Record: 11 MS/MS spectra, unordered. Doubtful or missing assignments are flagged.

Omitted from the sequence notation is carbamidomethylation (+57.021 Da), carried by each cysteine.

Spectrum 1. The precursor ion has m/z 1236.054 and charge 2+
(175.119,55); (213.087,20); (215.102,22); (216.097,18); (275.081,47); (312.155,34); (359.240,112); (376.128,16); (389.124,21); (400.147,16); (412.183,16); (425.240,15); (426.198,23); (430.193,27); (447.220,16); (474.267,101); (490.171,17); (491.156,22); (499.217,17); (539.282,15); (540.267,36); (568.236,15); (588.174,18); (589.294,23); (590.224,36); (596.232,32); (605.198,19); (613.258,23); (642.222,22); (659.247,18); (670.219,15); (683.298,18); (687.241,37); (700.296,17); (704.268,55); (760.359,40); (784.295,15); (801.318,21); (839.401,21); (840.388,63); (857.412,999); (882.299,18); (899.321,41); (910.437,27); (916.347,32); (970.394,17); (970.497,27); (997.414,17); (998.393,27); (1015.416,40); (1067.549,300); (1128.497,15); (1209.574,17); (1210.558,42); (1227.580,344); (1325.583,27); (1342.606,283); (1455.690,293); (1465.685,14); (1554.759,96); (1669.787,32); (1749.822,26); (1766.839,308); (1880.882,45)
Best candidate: VDTNCNPDVIDCPIPGNDDAIR with an M+1 precursor
Chance of being right: 99%
Mods: only the fixed ones; Molecular formula: C100H160N30O39S2; Measured neutral mass: 2470.093 Da (M+1 peak); Order taken from the database: V1-D2, T3-N4, G16-N17, A20-I21
Identified fragments: y8 = 857.412 | y11 = 1227.580 | y16 = 1766.839 | y10 = 1067.549 | y13 = 1455.690 | y12 = 1342.606 | y3 = 359.240 | y4 = 474.267 | y14 = 1554.759 | y8-NH3 = 840.388 | b6 = 704.268 | y1 = 175.119 | int(NC) = 275.081 | y17 = 1880.882 | y11-NH3 = 1210.558 | b8-NH3 = 899.321 | b9 = 1015.416 | y7 = 760.359 | b6-NH3 = 687.241 | int(PDVID) = 540.267 | b5 = 590.224 | int(PDV) = 312.155 | y15 = 1669.787 | b8 = 916.347 | y12-NH3 = 1325.583 | b4 = 430.193 | y9 = 970.497 | b9-NH3 = 998.393 | int(NPDV) = 426.198 | y5 = 589.294 | int(DTNC) = 491.156 | b2 = 215.102 | y8-H2O = 839.401 | b7 = 801.318 | int(NCN) = 389.124 | int(PD) = 213.087 | int(TN) = 216.097 | b9-H2O = 997.414 | int(PDVIDC) = 700.296 | int(TNCN) = 490.171 | y11-H2O = 1209.574 | b4-H2O = 412.183 | int(TNC) = 376.128 | b7-NH3 = 784.295 | int(PDVI) = 425.240 | b10 = 1128.497

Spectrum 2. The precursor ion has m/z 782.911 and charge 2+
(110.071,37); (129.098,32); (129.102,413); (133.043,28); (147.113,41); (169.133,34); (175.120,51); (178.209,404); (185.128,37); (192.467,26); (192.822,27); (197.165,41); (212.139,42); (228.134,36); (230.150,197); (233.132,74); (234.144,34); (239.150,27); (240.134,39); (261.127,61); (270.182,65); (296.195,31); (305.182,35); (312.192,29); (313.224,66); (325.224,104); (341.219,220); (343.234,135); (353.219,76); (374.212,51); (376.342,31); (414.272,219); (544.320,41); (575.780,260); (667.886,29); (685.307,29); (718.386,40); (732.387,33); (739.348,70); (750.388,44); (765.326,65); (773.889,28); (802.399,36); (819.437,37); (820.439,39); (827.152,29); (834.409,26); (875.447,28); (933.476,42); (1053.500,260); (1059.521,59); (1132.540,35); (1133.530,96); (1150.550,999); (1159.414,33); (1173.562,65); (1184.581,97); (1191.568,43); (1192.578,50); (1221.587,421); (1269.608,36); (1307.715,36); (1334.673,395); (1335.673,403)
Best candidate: no peptide assigned
Measured neutral mass: 1563.807 Da

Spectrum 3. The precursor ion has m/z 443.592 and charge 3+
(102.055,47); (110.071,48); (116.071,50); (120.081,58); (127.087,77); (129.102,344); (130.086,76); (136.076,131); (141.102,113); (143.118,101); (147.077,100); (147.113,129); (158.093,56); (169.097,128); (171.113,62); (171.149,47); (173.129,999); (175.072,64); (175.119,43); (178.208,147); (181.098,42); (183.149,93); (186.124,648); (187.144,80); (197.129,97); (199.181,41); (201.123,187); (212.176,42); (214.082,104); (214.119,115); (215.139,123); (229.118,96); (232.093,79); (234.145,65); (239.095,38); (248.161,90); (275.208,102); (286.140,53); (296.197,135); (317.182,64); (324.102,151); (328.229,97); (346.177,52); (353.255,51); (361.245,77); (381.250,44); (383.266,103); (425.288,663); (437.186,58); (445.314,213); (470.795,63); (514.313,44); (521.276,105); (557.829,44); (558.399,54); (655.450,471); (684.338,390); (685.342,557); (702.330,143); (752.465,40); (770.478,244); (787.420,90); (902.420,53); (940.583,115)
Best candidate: NVSSGIN[+0.9840]PIGIKK with an M+1 precursor
Chance of being right: 99%
Mods: deamidation on N7; Molecular formula: C58H102N16O19; Measured neutral mass: 1327.754 Da (M+1 peak); Order taken from the database: N1-V2, G5-I6, G10-I11
Identified fragments: a2 = 186.124 | y6 = 655.450 | y1-H2O = 129.102 | y7 = 770.478 | y4 = 445.314 | y1 = 147.113 | b2 = 214.119 | y9 = 940.583 | int(SSG-H2O) = 214.082 | y2 = 275.208 | y6(2+) = 328.229 | int(SSG) = 232.093 | y1-NH3 = 130.086 | y9(2+) = 470.795 | y5 = 558.399 | int(GIN[+0.9840]) = 286.140 | int(PIGI) = 381.250 | y10(2+) = 514.313 | y11(2+) = 557.829

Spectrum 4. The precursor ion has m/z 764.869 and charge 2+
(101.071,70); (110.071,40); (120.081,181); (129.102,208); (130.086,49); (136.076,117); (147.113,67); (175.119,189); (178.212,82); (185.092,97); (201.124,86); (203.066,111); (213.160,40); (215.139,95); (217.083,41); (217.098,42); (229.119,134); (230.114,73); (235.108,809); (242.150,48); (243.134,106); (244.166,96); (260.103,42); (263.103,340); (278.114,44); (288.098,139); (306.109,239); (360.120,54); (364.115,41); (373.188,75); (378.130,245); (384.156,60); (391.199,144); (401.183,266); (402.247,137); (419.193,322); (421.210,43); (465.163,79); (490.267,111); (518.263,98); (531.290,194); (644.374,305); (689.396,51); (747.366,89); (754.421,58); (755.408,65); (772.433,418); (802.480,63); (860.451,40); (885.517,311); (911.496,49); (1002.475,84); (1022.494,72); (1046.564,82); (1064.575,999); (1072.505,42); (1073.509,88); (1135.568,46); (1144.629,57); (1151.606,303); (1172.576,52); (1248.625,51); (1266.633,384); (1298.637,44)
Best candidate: no confident match
Measured neutral mass: 1527.723 Da

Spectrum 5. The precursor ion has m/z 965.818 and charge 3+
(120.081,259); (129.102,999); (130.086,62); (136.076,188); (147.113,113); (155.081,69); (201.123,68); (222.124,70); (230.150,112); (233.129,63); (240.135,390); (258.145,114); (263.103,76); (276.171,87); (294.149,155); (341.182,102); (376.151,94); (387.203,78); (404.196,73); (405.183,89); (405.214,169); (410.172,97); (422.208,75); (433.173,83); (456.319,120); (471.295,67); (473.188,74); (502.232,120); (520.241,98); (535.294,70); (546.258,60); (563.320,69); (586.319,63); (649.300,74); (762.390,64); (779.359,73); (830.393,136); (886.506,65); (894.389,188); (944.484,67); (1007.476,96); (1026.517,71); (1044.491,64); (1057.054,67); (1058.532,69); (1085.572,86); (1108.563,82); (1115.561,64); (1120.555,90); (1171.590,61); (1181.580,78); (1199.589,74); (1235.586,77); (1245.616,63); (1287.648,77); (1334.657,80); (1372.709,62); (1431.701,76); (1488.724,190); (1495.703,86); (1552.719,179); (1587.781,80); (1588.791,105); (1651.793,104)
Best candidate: EKFDFLSTFKVGPYDLIDEDIQM[+15.9949]K with an M+1 precursor
Chance of being right: 99%
Mods: oxidation on M23; Molecular formula: C133H200N28O42S; Measured neutral mass: 2894.432 Da (M+1 peak); Order taken from the database: E1-K2, F5-K10, P13-Y14, E19-D20
Identified fragments: y1-H2O = 129.102 | b2-H2O = 240.135 | F immonium = 120.081 | y13-CH4SO = 1488.724 | Y immonium = 136.076 | y7 = 894.389 | y13 = 1552.719 | b3 = 405.214 | y2 = 294.149 | y7-CH4SO = 830.393 | b4-H2O = 502.232 | b2 = 258.145 | y1 = 147.113 | a2 = 230.150 | y14-CH4SO+i = 1588.791 | y14 = 1651.793 | b4 = 520.241 | int(FDF) = 410.172 | y8 = 1007.476 | int(PYD) = 376.151 | y9 = 1120.555 | y3-NH3 = 405.183 | int(KF) = 276.171 | y12 = 1495.703 | int(GPYD) = 433.173 | y11-CH4SO = 1334.657 | y14-CH4SO = 1587.781 | b3-H2O = 387.203 | y10 = 1235.586 | int(FD) = 263.103 | y12-CH4SO = 1431.701 | y3 = 422.208 | int(IDED) = 473.188 | b5-H2O = 649.300 | y6 = 779.359 | y3-H2O = 404.196 | y4 = 535.294 | b18(2+) = 1058.532 | int(GP) = 155.081 | int(LS) = 201.123 | b16(2+) = 944.484 | y4-CH4SO = 471.295 | b6-H2O = 762.390 | y21(2+) = 1245.616 | y5-CH4SO = 586.319 | y1-NH3 = 130.086 | y10-CH4SO = 1171.590

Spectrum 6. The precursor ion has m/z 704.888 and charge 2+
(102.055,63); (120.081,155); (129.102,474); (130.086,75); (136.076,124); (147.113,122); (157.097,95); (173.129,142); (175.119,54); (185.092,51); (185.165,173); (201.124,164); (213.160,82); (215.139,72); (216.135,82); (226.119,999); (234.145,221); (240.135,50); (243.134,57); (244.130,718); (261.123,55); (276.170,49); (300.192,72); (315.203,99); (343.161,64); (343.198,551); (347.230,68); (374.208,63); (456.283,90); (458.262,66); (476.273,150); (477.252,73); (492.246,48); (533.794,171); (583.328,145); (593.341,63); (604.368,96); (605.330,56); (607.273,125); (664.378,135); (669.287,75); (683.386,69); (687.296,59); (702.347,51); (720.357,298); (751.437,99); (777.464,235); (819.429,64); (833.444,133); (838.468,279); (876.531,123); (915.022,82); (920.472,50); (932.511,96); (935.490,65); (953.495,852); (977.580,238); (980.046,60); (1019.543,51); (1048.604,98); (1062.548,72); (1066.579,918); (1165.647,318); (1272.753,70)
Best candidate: [+42.0106]-SIVIDSFKEISK with an M+1 precursor
Chance of being right: 90%
Mods: acetylation on the N-terminus; Molecular formula: C64H106N14O21; Measured neutral mass: 1407.761 Da (M+1 peak); Order taken from the database: S1-I2
Identified fragments: y9 = 1066.579 | y8 = 953.495 | y1-H2O = 129.102 | y10 = 1165.647 | y7 = 838.468 | y2 = 234.145 | int(IV-CO) = 185.165 | y9(2+) = 533.794 | int(IS) = 201.124 | F immonium = 120.081 | y4 = 476.273 | y10(2+) = 583.328 | int(IS-CO) = 173.129 | y1 = 147.113 | y6 = 751.437 | y5 = 604.368 | b8 = 932.511 | y2-H2O = 216.135 | int(IV) = 213.160 | y1-NH3 = 130.086 | y8(2+) = 477.252 | a2 = 215.139 | y3 = 347.230 | y4-H2O = 458.262 | y8-H2O = 935.490 | a1 = 102.055 | b2 = 243.134 | int(FK) = 276.170 | int(SFKE) = 492.246

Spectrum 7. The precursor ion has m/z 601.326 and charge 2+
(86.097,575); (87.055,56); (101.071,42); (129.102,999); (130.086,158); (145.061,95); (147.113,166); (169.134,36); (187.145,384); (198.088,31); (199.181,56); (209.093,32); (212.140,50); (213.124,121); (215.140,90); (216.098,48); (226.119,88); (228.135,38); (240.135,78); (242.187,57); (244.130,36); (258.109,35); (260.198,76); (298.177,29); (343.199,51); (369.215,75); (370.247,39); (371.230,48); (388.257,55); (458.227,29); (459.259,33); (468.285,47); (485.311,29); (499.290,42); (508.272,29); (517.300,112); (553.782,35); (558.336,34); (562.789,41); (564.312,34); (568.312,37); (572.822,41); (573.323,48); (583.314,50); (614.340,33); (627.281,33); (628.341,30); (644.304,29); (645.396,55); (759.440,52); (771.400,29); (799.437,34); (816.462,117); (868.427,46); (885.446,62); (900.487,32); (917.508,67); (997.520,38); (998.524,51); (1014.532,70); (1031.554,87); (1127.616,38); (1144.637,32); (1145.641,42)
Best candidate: [+42.0106]-KQEEKEQIK
Chance of being right: 99%
Mods: acetylation on the N-terminus; Molecular formula: C51H88N14O19; Measured neutral mass: 1200.637 Da; Order taken from the database: K1-E4
Identified fragments: y1-H2O = 129.102 | L/I immonium = 86.097 | y1 = 147.113 | y1-NH3 = 130.086 | y4 = 517.300 | y2 = 260.198 | y2-H2O = 242.187 | y3 = 388.257 | y5 = 645.396 | y3-NH3 = 371.230 | y4-H2O = 499.290 | Q immonium = 101.071 | y3-H2O = 370.247

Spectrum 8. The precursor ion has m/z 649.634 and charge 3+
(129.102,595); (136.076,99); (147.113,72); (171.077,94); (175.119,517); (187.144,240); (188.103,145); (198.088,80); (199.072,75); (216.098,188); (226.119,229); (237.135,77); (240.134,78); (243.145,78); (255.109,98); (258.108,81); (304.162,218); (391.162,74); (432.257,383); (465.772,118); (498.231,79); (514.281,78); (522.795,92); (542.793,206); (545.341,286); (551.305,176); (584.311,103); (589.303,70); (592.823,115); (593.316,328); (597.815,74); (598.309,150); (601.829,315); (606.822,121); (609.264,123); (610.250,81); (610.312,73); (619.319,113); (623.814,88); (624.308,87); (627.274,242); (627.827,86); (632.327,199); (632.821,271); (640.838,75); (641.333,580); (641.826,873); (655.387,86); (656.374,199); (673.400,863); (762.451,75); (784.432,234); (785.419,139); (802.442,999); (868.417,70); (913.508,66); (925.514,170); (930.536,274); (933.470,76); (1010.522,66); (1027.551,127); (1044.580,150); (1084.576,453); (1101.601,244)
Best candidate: [+42.0106]-T[+79.9663]T[+79.9663]IINTGNKEQIKER
Chance of being right: 70%
Close rivals: [+42.0106]-TT[+79.9663]IINT[+79.9663]GNKEQIKER (prob. 10%); [+42.0106]-T[+79.9663]TIINT[+79.9663]GNKEQIKER (prob. 5%)
Measured neutral mass: 1945.880 Da
Identified fragments (best match): y6 = 802.442 | y5 = 673.400 | y1 = 175.119 | y9-NH3 = 1084.576 | y3 = 432.257 | y10-NH3(2+) = 593.316 | y10(2+) = 601.829 | y4 = 545.341 | y7 = 930.536 | y9 = 1101.601 | y6-H2O = 784.432 | y2 = 304.162 | y9-NH3(2+) = 542.793 | y5-NH3 = 656.374 | int(NT) = 216.098 | y9(2+) = 551.305 | y8 = 1044.580 | int(NT-CO) = 188.103 | y6-NH3 = 785.419 | y8-NH3 = 1027.551 | y7(2+) = 465.772 | y10-H2O(2+) = 592.823 | y8(2+) = 522.795 | y5-H2O = 655.387 | int(EQ) = 258.108 | int(NT-H2O) = 198.088 | int(NK) = 243.145 | y8-NH3(2+) = 514.281 | y7-NH3 = 913.508

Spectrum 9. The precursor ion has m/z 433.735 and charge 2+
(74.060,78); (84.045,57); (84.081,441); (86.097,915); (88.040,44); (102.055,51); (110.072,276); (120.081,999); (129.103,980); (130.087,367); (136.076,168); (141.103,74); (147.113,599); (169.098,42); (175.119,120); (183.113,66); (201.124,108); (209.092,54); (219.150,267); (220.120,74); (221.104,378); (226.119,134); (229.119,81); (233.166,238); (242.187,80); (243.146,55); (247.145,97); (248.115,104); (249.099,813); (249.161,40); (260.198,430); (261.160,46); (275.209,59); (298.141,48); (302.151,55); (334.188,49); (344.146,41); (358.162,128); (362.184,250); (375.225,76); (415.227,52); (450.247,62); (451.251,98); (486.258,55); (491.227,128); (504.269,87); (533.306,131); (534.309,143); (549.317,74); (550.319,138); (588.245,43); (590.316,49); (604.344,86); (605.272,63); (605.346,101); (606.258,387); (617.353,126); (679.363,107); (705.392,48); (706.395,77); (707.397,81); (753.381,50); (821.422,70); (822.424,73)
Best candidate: KFDTN[+0.9840]IK
Chance of being right: 98%
Mods: deamidation on N5; Molecular formula: C39H63N9O13; Measured neutral mass: 865.455 Da; Order taken from the database: K1-T4
Identified fragments: F immonium = 120.081 | y1-H2O = 129.103 | L/I immonium = 86.097 | y1 = 147.113 | K-NH3 immonium = 84.081 | y2 = 260.198 | y1-NH3 = 130.087 | y2-H2O = 242.187 | T immonium = 74.060 | y3 = 375.225 | D immonium = 88.040

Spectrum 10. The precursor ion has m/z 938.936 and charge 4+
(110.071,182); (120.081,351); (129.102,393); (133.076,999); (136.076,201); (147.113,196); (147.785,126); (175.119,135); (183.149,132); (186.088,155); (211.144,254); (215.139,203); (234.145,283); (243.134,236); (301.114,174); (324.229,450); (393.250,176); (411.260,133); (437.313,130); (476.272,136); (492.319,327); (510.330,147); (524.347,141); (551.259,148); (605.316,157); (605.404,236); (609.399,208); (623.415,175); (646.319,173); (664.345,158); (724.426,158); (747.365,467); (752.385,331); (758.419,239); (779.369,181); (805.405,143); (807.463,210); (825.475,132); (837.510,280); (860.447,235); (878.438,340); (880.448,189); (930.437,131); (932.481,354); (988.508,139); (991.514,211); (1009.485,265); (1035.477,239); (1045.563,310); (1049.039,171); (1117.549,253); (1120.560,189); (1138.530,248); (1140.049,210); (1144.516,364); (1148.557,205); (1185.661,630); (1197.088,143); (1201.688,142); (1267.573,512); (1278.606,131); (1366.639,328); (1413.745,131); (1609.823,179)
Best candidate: ANSEFKQETLEM[+15.9949]FDKVMQDVVEEEQFEEISK
Chance of being right: 50%
Close rivals: ANSEFKQETLEMFDKVM[+15.9949]QDVVEEEQFEEISK (prob. 50%)
Measured neutral mass: 3751.715 Da
Identified fragments (best match): y10 = 1267.573 | y1-H2O = 129.102 | b19(2+) = 1144.516 | F immonium = 120.081 | y6 = 752.385 | y11 = 1366.639 | y2 = 234.145 | y8 = 1009.485 | y9 = 1138.530 | b9 = 1035.477 | b10 = 1148.557 | y1 = 147.113 | a10 = 1120.560 | y7 = 880.448 | y5 = 605.316 | b2 = 186.088 | y4 = 476.272

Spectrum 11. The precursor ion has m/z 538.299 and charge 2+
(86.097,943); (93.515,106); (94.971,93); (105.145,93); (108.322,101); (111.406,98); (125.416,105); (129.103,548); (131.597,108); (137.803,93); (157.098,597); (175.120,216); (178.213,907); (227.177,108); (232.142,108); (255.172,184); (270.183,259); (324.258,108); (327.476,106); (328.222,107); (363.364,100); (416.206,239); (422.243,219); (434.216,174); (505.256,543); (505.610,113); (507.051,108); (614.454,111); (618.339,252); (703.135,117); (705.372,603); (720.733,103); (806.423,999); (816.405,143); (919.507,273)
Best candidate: [+42.0106]-LLTSIAW[+15.9949]GR with an M+1 precursor
Chance of being right: 90%
Mods: acetylation on the N-terminus and oxidation on W7; Molecular formula: C49H79N13O14; Measured neutral mass: 1074.583 Da (M+1 peak); Order taken from the database: none
Identified fragments: y7 = 806.423 | L/I immonium = 86.097 | y6 = 705.372 | y4 = 505.256 | y8 = 919.507 | y5 = 618.339 | y3-H2O = 416.206 | y1 = 175.120 | y3 = 434.216 | y2 = 232.142

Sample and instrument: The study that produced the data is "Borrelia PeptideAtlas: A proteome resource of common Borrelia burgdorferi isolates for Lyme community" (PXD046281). This one is from Borreliella burgdorferi.